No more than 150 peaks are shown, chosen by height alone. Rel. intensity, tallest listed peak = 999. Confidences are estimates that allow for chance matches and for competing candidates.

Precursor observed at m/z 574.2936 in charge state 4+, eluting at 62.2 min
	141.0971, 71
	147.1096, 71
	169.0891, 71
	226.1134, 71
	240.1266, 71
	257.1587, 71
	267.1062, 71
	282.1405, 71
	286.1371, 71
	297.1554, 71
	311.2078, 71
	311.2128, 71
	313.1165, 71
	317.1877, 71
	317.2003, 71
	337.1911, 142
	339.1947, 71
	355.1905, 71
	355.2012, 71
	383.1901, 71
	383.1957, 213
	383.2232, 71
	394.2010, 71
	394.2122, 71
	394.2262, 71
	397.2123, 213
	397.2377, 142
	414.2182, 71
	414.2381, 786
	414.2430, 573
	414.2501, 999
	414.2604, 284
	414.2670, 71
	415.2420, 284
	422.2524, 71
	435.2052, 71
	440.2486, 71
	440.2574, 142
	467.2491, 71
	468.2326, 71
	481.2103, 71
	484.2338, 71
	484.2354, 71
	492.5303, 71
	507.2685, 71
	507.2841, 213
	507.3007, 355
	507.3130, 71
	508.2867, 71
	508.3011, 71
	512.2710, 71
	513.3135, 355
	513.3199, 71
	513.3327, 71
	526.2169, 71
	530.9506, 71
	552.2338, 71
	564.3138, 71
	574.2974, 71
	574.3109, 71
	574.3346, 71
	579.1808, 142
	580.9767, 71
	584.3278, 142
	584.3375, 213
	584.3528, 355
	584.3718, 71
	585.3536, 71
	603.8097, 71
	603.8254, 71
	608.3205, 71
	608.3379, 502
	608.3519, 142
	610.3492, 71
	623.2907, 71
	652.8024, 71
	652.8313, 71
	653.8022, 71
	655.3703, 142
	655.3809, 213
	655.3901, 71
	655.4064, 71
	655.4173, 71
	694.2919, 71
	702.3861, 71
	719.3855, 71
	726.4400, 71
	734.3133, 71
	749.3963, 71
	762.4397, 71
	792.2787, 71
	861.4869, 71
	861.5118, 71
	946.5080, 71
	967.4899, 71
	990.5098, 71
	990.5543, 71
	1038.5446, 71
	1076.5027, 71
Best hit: PAPAGITPGVEPAAGS(+79.97)DAAAVPAAR (0.99)
Mods: phosphorylation on S16; Calculated mass: 2293.1104 Da; Precursor mass error: +15.2 ppm; Backbone bonds with an ion: 12 of 24; Precursor neutral mass: 2293.145 Da; Residues the ladder does not order: P1-A4, P8-V10, P12-D17, A23-R25
Peaks accounted for: 317.1877 [y3], 414.2430 [y4], 513.3135 [y5], 257.1587 [y5++], 584.3528 [y6], 655.3901 [y7], 726.4400 [y8], 652.8024 [y14++], 337.1911 [b4], 394.2122 [b5], 507.3007 [b6], 608.3379 [b7], 861.4869 [b10], 990.5098 [b11], 397.2123 [y4-NH3], 355.2012 [y8-NH3++], 967.4899 [y11-H3PO4], 1038.5446 [y12-H3PO4], 603.8097 [y14-H3PO4++], 297.1554 [int(APAG)], 383.1901 [int(PGVE)], 440.2486 [int(PAGIT)], 579.1808 [int(PAAGS(+79.97)D)], 508.3011 [b6 isotope], 585.3536 [y6 isotope]

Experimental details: This one is from Chlamydomonas reinhardtii. enzyme=trypsin. Measured on TripleTOF 5600.